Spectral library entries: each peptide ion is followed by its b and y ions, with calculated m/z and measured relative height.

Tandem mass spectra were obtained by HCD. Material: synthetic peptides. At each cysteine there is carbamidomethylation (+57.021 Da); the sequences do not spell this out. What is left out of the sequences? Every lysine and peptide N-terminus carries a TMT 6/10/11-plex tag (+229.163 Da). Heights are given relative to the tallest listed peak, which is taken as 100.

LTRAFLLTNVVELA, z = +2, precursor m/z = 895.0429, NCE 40
203.139 5 y2
343.254 3 b1
522.842 9 b7++
573.366 17 b8++
630.387 100 b9++
671.440 2 b4
679.922 28 b10++
729.456 11 b11++
793.977 8 b12++
931.593 3 b6
1044.677 4 b7
1145.724 2 b8
1259.767 12 b9
1358.836 2 b10

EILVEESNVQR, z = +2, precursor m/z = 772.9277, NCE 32
175.119 53 y1
303.178 9 y2
359.213 100 b1
402.246 6 y3
472.297 73 b2
516.289 6 y4
585.381 74 b3
603.321 46 y5
684.449 62 b4
732.363 40 y6
813.492 51 b5
861.406 43 y7
942.535 34 b6
960.474 54 y8
1029.567 18 b7
1073.559 66 y9
1143.609 28 b8
1186.643 58 y10
1242.678 16 b9
1370.736 15 b10

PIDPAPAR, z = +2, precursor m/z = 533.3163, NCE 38
175.119 14 y1
343.209 3 y3
440.307 5 b2
511.299 100 y5
555.334 66 b3
723.424 7 b5

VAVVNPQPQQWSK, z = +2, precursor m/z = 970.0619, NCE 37
329.239 46 b1
376.276 23 y1
400.276 100 b2
463.308 31 y2
499.344 96 b3
501.782 2 y6++
598.413 46 b4
614.338 1 y8++
649.387 27 y3
712.456 49 b5
777.446 18 y4
809.508 4 b6
905.504 4 y5
937.567 12 b7
1002.557 70 y6
1130.616 3 y7
1162.678 1 b9
1227.668 22 y8
1341.711 6 y9
1440.780 3 y10
1610.885 1 y12

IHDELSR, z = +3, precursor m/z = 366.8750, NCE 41
175.119 44 y1
240.660 23 b2++
262.151 30 y2
298.174 12 b3++
343.254 100 b1
375.235 23 y3
480.313 9 b2
504.278 15 y4
595.340 7 b3
619.305 14 y5
756.363 2 y6

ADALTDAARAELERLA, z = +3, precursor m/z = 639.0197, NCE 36
203.139 4 y2
301.207 4 b1
359.240 10 y3
416.234 18 b2
479.277 2 y8++
487.271 14 b3
488.283 6 y4
514.796 7 y9++
550.315 100 y10++
557.806 9 b9++
593.325 2 b10++
600.355 18 b4
601.367 15 y5
607.828 2 y11++
657.846 15 b11++
658.352 10 y12++
701.403 4 b5
714.388 8 b12++
714.894 8 y13++
730.409 6 y6
750.412 17 y14++
778.910 15 b13++
801.446 12 y7
807.926 5 y15++
816.430 39 b6
887.467 3 b7
958.504 2 b8

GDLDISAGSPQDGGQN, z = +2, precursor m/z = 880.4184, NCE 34
133.061 3 y1
261.119 11 y2
287.192 3 b1
318.141 4 y3
375.162 5 y4
402.219 18 b2
490.189 8 y5
515.303 9 b3
630.330 100 b4
715.301 56 y7
743.414 47 b5
830.446 44 b6
859.354 3 y9
901.483 36 b7
958.504 41 b8
1045.536 91 b9
1270.648 12 b11
1385.675 9 b12
1442.696 5 b13
1499.718 6 b14

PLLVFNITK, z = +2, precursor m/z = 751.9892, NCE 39
327.223 5 b1
376.276 56 y1
440.307 91 b2
477.323 52 y2
553.391 100 b3
590.407 19 y3
652.460 57 b4
704.450 27 y4
799.528 17 b5
851.519 44 y5
913.571 21 b6
950.587 25 y6
1026.655 9 b7
1063.671 12 y7
1127.703 4 b8
1176.755 4 y8

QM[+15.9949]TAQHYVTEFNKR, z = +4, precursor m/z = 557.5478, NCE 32
120.081 2 imm(F)
175.119 5 y1
358.229 4 b1
397.248 14 y4++
461.769 2 y5++
471.737 16 b6++
474.928 29 y9+++
505.264 4 b2
512.293 21 y6++
541.293 14 y11+++
561.827 62 y7++
602.803 4 b8++
606.312 9 b3
643.359 100 y8++
677.349 16 b4
711.888 50 y9++
717.848 4 b10++
775.917 12 y10++
805.408 23 b5
811.436 4 y11++
1023.578 2 y6

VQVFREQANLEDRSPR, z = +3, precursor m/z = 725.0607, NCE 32
175.119 16 y1
258.156 32 y4++
272.172 11 y2
315.670 9 y5++
329.239 16 b1
359.204 16 y3
430.271 4 b5++
436.733 3 y7++
457.297 5 b2
494.793 4 b6++
515.305 42 y4
556.366 7 b3
558.822 4 b7++
593.302 8 y10++
630.332 8 y5
651.362 9 b9++
657.823 3 y11++
707.904 7 b10++
772.425 25 b11++
829.939 100 b12++
858.942 3 y14++
907.989 9 b13++
922.972 7 y15++
951.505 7 b14++
1000.032 32 b15++
1543.843 4 b11
1658.870 7 b12

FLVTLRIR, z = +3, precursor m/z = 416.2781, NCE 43
175.119 41 y1
222.656 1 y3++
279.198 2 y4++
288.203 15 y2
329.722 2 y5++
377.239 100 b1
379.256 3 y6++
435.798 5 y7++
444.304 2 y3
490.323 53 b2
557.388 3 y4
589.391 12 b3
658.436 5 y5
690.439 3 b4
757.504 3 y6
870.588 3 y7

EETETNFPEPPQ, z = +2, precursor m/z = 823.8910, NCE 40
147.076 19 y1
244.129 100 y2
341.182 89 y3
359.213 12 b1
488.255 15 b2
589.303 13 b3
718.346 23 b4
819.393 13 b5
933.436 28 b6
1080.505 6 b7

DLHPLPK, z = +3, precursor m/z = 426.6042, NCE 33
237.168 9 y2++
298.174 27 b3++
345.197 12 b1
346.700 10 b4++
376.276 12 y1
403.242 3 b5++
458.281 26 b2
473.328 100 y2
586.413 4 y3
595.340 48 b3
683.465 4 y4

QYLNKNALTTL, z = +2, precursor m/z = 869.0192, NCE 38
132.102 1 y1
233.150 6 y2
334.197 2 y3
358.229 53 b1
521.292 29 b2
553.342 18 b5++
610.364 65 b6++
634.376 18 b3
645.882 100 b7++
702.424 71 b8++
748.419 13 b4
752.948 43 b9++
803.472 12 b10++
989.619 5 y7
1103.662 9 y8
1105.677 4 b5
1216.746 6 y9
1219.720 7 b6
1290.757 2 b7
1379.810 6 y10
1403.841 2 b8